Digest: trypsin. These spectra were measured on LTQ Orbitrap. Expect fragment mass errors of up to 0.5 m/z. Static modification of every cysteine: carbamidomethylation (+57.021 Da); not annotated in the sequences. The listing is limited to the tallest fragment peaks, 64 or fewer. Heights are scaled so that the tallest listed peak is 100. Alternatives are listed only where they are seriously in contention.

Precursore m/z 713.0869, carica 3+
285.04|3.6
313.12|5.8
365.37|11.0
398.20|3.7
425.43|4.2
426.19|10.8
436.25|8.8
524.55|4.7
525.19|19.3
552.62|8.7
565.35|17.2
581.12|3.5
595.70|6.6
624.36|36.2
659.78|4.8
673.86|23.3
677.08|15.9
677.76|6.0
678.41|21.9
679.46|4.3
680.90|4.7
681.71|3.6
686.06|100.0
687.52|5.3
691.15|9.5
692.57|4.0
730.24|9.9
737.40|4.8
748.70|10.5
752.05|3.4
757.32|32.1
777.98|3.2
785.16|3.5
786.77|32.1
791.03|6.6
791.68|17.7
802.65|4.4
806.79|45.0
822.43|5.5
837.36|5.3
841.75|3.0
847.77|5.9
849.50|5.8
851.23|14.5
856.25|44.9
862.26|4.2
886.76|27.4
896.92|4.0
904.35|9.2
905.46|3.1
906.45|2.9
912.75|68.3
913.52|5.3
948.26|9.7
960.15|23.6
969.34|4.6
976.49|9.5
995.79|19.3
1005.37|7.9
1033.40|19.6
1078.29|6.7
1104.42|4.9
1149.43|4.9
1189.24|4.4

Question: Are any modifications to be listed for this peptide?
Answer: No, nothing to report.

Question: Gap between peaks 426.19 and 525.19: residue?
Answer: Between the peaks lies a gap of 99.00, matching valine (V), for which the residue mass is 99.07.

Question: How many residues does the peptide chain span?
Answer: It has 23 residues.

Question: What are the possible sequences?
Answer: AAGILVVPGAVGVGNALLEAFAK (0.99)

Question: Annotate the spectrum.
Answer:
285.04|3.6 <?>
313.12|5.8 <b4>
365.37|11.0 <y3>
398.20|3.7 <?>
425.43|4.2 <?>
426.19|10.8 <b5>
436.25|8.8 <y4>
524.55|4.7 <?>
525.19|19.3 <b6>
552.62|8.7 <b13^2+>
565.35|17.2 <y5>
581.12|3.5 <?>
595.70|6.6 <?>
624.36|36.2 <b7>
659.78|4.8 <?>
673.86|23.3 <b16^2+>
677.08|15.9 <?>
677.76|6.0 <?>
678.41|21.9 <y6>
679.46|4.3 <y6 iso1>
680.90|4.7 <?>
681.71|3.6 <?>
686.06|100.0 <?>
687.52|5.3 <?>
691.15|9.5 <?>
692.57|4.0 <?>
730.24|9.9 <b17^2+>
737.40|4.8 <?>
748.70|10.5 <?>
752.05|3.4 <?>
757.32|32.1 <y16^2+>
777.98|3.2 <?>
785.16|3.5 <?>
786.77|32.1 <b18^2+>
791.03|6.6 <?>
791.68|17.7 <?>
802.65|4.4 <?>
806.79|45.0 <y17^2+>
822.43|5.5 <?>
837.36|5.3 <?>
841.75|3.0 <?>
847.77|5.9 <?>
849.50|5.8 <b10>
851.23|14.5 <?>
856.25|44.9 <y18^2+>
862.26|4.2 <?>
886.76|27.4 <?>
896.92|4.0 <?>
904.35|9.2 <?>
905.46|3.1 <?>
906.45|2.9 <?>
912.75|68.3 <y19^2+>
913.52|5.3 <?>
948.26|9.7 <?>
960.15|23.6 <?>
969.34|4.6 <?>
976.49|9.5 <y9>
995.79|19.3 <?>
1005.37|7.9 <?>
1033.40|19.6 <y10>
1078.29|6.7 <?>
1104.42|4.9 <?>
1149.43|4.9 <?>
1189.24|4.4 <?>

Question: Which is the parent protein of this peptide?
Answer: Os07g0625300 protein (Os07g0625300, A0A0P0X978), residues 21 to 43.